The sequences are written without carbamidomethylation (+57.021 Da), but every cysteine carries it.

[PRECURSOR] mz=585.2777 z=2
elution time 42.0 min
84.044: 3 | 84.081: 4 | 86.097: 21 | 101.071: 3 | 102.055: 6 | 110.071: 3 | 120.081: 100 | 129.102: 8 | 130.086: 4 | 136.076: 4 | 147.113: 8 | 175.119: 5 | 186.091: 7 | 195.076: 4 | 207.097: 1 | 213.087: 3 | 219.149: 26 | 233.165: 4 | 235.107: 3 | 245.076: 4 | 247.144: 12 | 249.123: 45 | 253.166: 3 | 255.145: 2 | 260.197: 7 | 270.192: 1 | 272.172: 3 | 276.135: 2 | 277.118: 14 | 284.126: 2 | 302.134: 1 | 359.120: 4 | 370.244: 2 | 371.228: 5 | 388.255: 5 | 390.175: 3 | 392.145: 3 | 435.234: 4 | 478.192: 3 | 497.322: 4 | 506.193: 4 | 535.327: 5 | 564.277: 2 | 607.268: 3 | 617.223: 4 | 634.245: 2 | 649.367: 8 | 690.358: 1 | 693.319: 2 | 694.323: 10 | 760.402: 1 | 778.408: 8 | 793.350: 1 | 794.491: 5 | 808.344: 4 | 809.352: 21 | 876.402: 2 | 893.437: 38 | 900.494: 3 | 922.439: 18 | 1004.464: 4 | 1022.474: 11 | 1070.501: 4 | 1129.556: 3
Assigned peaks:
- 147.113: y1 +K
- 260.197: y2 +L
- 388.255: y3 +Q
- 535.327: y4 +F
- 649.367: y5 +N
- 778.408: y6 +E
- 893.437: y7 +D
- 1022.474: y8 +E
- 277.118: b2 +FE
- 392.145: b3 +D
- 129.102: y1-H2O
- 130.086: y1-NH3
- 370.244: y3-H2O
- 371.228: y3-NH3
- 760.402: y6-H2O
- 876.402: y7-NH3
- 1004.464: y8-H2O
- 617.223: b5-H2O
- 249.123: a2
- 245.076: int ED
- 276.135: int FQ
- 359.120: int DEN
- 390.175: int NFQ
- 84.044: immonium E-H2O
- 84.081: immonium K-NH3
- 86.097: immonium L/I
- 101.071: immonium Q
- 102.055: immonium E
- 120.081: immonium F
Top hit: FEDENFQLK 99%
Chemical formula: C53H76N12O18; Mass error: +0.7 ppm; Matched intensity: 65%; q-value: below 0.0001; Protein: peptidylprolyl isomerase (SMACR_06278, A0A8S9A301); Protein positions: 98-106; Residues whose order the peaks leave open: none
Likely also present: VFIDEEYPR, charge 2, m/z 584.28; its peaks: y1 175.119, b2 247.144, y2 272.172, y3 435.234, y4 564.277, y5 693.319, y6 808.344

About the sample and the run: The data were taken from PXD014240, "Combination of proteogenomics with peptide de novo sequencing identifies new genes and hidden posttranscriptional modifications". Sample origin: Sordaria macrospora. Conditions of this sample: strain: R19027 (wild type); genotype: wild type; genome: PRJNA391581; material: mycelium; time: 7 days; medium: BMM liquid medium; method: trypsin digestion, pH 8. The protease here was trypsin.